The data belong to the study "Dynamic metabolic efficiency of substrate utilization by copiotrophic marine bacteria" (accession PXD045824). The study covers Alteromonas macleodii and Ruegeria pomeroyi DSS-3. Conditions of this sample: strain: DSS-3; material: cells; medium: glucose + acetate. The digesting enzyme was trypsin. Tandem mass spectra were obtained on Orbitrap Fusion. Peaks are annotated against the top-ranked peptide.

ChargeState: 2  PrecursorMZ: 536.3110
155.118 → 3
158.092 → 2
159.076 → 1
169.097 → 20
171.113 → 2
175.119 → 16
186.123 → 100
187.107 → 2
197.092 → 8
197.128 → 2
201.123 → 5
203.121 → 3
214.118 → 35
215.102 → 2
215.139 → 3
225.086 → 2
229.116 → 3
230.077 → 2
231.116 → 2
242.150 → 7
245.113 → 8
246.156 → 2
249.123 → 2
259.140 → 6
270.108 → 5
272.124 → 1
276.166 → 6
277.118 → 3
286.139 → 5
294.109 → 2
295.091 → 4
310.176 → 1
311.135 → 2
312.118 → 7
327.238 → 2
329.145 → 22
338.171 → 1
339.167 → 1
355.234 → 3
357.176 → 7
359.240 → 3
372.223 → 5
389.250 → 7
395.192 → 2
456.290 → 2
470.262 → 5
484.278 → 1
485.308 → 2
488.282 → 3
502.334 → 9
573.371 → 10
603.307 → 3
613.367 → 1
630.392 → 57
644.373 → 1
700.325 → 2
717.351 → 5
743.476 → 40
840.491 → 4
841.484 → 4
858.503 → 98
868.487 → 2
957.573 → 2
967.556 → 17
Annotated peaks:
ion	m/z
a2	186.123
y8	858.503
y6	630.392
y7	743.476
b2	214.118
b3	329.145
y1	175.119
y5	573.371
y4	502.334
b2-NH3	197.092
y3	389.250
b3-NH3	312.118
internal LGA	242.150
internal DLGA	357.176
y2	276.166
y2-NH3	259.140
internal DL-CO	201.123
internal DLG	286.139
y3-NH3	372.223
y8-NH3	841.484
y8-H2O	840.491
internal DL	229.116
internal LT	215.139
internal LGAL	355.234
y1-NH3	158.092
b3-H2O	311.135
internal VD-CO	187.107
internal LT-H2O	197.128
internal VD	215.102
y4-NH3	485.308
y9	957.573
internal LG	171.113
y6-NH3	613.367
Best candidate: NVDLGALLTR (confidence 99%)
Modifications: none
Molecular formula: C46H82N14O15
Precursor error: -0.9 ppm
Intensity explained: 81%
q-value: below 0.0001
Protein: Xylose repressor, putative (SPO0860, Q5LV42)
Location: 168-177
Order not fixed by the main ion series: none